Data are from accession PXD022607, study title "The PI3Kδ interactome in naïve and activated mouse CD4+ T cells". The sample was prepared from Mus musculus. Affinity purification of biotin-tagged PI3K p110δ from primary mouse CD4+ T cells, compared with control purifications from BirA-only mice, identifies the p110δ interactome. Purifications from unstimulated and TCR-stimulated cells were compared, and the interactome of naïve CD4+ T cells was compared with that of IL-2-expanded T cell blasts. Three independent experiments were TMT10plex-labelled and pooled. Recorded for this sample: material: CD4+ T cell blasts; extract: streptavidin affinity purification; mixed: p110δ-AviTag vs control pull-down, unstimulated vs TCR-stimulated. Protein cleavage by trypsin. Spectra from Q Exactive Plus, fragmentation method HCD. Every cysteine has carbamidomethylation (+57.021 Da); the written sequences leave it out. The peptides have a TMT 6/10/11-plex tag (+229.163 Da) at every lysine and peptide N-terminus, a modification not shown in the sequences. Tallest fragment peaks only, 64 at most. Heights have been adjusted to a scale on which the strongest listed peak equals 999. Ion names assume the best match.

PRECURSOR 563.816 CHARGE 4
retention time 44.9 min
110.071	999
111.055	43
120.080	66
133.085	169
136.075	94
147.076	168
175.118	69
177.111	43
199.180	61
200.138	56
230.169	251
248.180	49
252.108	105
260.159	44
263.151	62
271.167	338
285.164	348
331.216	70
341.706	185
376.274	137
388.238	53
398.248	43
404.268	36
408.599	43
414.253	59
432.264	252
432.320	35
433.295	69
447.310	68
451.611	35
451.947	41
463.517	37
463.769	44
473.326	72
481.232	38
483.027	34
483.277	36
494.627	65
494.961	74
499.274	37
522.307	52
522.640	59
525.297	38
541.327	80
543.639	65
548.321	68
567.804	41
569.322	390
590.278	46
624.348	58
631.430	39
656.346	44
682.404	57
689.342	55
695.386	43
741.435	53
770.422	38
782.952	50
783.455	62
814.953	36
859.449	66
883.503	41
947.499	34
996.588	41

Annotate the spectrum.
147.076 -> y1 +Q, 260.159 -> y2 +L, 624.348 -> y5 +IHN, 331.216 -> b1 +T, 432.264 -> b2 +T, 569.322 -> b3 +H, 285.164 -> b3(2+), 682.404 -> b4 +L, 341.706 -> b4(2+), 398.248 -> b5(2+) +I, 408.599 -> b7(3+) +AK, 451.611 -> b8(3+) +E, 741.435 -> b9(2+) +E, 494.627 -> b9(3+), 814.953 -> b10(2+) +M[+15.9949], 543.639 -> b10(3+), 414.253 -> b2-H2O, 404.268 -> a2, 541.327 -> a3, 252.108 -> int HN, 110.071 -> Imm-H, 230.169 -> whole tag, 451.947 -> b8(3+) isotope, 494.961 -> b9(3+) isotope

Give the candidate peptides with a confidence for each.
  TTHLIAKEEM[+15.9949]IHNLQ, 99%

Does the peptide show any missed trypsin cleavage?
Yes: after K7 (1 in all).

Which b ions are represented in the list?
b1, b2, b3, b4, b5, b7, b8, b9 and b10.